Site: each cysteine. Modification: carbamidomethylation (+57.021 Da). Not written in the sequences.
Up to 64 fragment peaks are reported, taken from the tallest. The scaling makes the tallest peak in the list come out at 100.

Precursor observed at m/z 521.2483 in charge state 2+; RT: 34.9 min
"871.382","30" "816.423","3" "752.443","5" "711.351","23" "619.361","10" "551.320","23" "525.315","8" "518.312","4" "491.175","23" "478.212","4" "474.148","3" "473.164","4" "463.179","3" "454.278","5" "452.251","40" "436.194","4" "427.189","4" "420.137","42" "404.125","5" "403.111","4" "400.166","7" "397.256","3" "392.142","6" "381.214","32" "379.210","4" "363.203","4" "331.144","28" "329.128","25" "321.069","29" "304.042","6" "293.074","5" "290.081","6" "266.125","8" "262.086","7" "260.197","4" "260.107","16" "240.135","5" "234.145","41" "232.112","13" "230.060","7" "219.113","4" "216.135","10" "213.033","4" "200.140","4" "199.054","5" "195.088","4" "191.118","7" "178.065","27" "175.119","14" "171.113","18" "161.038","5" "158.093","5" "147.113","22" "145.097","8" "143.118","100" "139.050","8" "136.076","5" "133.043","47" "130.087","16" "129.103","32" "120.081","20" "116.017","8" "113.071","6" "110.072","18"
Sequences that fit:
  AVCCVAFSK (confidence 99%)
PTMs: only the fixed ones; Calculated mass: 1040.4783 Da; Backbone bonds with an ion: 7 of 8; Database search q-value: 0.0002; Protein: Echinoderm microtubule-associated protein-like 2 (Eml2, Q7TNG5); Location: 161-169; Protein's organism: Mus musculus; Precursor neutral mass: 1040.482 Da; Order not shown by the fragments: A1-V2
Fragment assignments: 120.08 (Imm-F), 129.10 (y1-H2O), 130.09 (y1-NH3), 133.04 (Imm-C(cam)), 143.12 (a2), 147.11 (y1), 171.11 (b2), 191.12 (internal AF-CO), 216.14 (y2-H2O), 219.11 (internal AF), 232.11 (internal VC-CO), 234.15 (y2), 260.11 (internal VC), 293.07 (internal CC-CO), 321.07 (internal CC), 331.14 (b3), 363.20 (y3-H2O), 381.21 (y3), 420.14 (internal VCC), 427.19 (y7-H2O 2+), 436.19 (y7 2+), 452.25 (y4), 463.18 (a4), 473.16 (b4-H2O), 478.21 (internal CVAF), 491.18 (b4), 551.32 (y5), 711.35 (y6), 871.38 (y7)

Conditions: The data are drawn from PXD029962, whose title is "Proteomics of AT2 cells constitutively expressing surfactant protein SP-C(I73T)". In terms of species, the sample is from Mus musculus. Sample details: strain: C57BL/6J; material: isolated lung alveolar type 2 cells; genotype: Sftpc I73T knock-in with Emc3 deletion in AT2 cells (I73T/CreERT;Emc3 flox/flox). The peptides come from proteins digested with trypsin. Mass spectrometer Q Exactive HF, fragmentation HCD.